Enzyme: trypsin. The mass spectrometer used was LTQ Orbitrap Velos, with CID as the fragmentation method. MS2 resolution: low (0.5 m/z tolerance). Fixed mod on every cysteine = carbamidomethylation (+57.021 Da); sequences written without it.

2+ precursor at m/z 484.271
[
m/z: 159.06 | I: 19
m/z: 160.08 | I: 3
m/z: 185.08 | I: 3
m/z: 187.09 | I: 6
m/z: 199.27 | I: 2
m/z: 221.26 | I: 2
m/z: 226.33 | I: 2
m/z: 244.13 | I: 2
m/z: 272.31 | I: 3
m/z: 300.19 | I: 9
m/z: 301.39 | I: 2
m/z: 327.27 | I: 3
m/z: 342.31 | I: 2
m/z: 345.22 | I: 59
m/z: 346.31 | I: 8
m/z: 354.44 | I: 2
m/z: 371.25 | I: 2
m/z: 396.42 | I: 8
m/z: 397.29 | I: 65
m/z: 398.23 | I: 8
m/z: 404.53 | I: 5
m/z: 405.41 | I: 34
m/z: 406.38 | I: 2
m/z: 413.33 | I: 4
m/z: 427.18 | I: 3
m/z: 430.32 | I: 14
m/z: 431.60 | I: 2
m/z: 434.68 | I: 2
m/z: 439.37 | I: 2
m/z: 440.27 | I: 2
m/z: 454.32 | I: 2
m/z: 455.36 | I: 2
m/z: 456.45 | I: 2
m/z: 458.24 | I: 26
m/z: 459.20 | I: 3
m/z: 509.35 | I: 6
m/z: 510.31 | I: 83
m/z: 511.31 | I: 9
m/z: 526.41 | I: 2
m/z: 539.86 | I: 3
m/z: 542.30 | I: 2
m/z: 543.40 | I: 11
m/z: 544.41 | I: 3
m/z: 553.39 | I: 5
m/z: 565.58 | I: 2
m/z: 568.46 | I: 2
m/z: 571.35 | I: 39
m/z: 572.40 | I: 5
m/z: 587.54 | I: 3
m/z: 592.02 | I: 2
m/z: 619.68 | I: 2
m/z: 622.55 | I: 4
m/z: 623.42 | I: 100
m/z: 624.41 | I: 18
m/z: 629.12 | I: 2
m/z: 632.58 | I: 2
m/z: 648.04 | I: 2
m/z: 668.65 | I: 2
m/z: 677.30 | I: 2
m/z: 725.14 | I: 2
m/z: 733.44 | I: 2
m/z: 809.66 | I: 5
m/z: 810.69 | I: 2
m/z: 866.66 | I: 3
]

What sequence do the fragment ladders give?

Precursor: m/z 484.271; charge: 2+; neutral mass: 966.527 Da.

Starting from water plus a proton (19.018), the y series reads from the C-terminus:
y? 185.08: +166.06 = an open gap
y? 300.19: +115.11 = D
y? 397.29: +97.10 = P
y? 510.31: +113.02 = L/I
y? 623.42: +113.11 = L/I
Subtract the last y ion from the whole peptide (MH+): 344.11 = an open gap

Series: b; read from: N-terminus; start: a proton (1.007):
b? 345.22: +344.21 = an open gap
b? 458.24: +113.02 = L/I
b? 571.35: +113.11 = L/I
MH+ less water exceeds the last b ion by 378.17, corresponding to an open gap

Sequence with mass gaps: [344.21 Da]LLPD[166.06 Da]. I and L are not distinguished.

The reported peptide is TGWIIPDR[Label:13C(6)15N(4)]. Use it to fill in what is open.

- TGW: calculated 344.148, observed 344.21
- R[Label:13C(6)15N(4)]: calculated 166.109, observed 166.06
The peptide's calculated mass is 966.516 Da.

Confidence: 0.99
Fragment matches: 185.08 (y(1)); 300.19 (y(2)); 327.27 (b(3)-H2O); 345.22 (b(3)); 397.29 (y(3)); 398.23 (y(3) isotope); 405.41 (y(6)++); 430.32 (a(4)); 440.27 (b(4)-H2O); 458.24 (b(4)); 459.20 (b(4) isotope); 510.31 (y(4)); 511.31 (y(4) isotope); 543.40 (a(5)); 553.39 (b(5)-H2O); 571.35 (b(5)); 572.40 (b(5) isotope); 623.42 (y(5)); 624.41 (y(5) isotope)